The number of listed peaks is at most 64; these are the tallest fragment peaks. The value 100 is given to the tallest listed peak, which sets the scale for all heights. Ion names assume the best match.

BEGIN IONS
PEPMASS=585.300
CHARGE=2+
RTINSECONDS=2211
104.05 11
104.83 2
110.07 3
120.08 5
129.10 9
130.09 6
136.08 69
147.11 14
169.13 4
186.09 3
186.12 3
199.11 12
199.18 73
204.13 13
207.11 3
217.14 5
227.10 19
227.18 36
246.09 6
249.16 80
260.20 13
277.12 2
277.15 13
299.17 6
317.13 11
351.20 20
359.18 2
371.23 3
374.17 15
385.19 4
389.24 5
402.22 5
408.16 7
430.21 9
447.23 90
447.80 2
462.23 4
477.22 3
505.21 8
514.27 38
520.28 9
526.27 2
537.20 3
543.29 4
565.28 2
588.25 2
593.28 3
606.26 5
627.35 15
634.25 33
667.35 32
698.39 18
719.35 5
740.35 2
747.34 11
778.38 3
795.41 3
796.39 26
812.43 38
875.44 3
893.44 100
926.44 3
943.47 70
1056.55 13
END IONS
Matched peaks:
y_1 +K: 147.11
y_2 +I: 260.20
y_3 +E: 389.24
y_4 +M: 520.28
y_5 +F: 667.35
y_6 +E: 796.39
y_7 +P: 893.44
y_7^2: 447.23
b_2 +YL: 277.15
y_1-18: 129.10
y_1-17: 130.09
y_3-18: 371.23
y_6-18: 778.38
y_7-18: 875.44
a_2: 249.16
internal PE-28: 199.11
internal PE: 227.10
internal EF: 277.12
internal PEF: 374.17
internal EFM: 408.16
internal PEFM: 505.21
internal EFME: 537.20
internal PEFME: 634.25
internal PEFMEI: 747.34
immonium M: 104.05
immonium F: 120.08
immonium Y: 136.08
Rank 1: YLPEFMEIK (prob. 0.99)
Mods: none
Chemical formula: C56H84N10O15S
Calculated mass: 1168.5838 Da
Intensity explained: 58%
Taxon: Cellulophaga lytica
Order not fixed by the main ion series: Y1-L2
Likely also present: LLMNAIYFGK (2+, m/z 585.33): y_2 204.13, b_2 227.18, y_3 351.20, y_4 514.27, b_5 543.29, y_5 627.35, y_6 698.39, y_7 812.43, y_8 943.47, y_9 1056.55

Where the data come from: The study's record names Cellulophaga lytica and Pseudosulfitobacter pseudonitzschiae. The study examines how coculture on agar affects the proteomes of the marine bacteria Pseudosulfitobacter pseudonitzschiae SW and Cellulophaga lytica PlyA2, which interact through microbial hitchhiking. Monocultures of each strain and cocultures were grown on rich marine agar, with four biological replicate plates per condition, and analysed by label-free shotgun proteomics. The sample: material: cells from agar colonies; medium: RMAR agar (1.2% agar). The digestion used trypsin. MS instrument: Orbitrap Exploris 480 | fragmentation: HCD.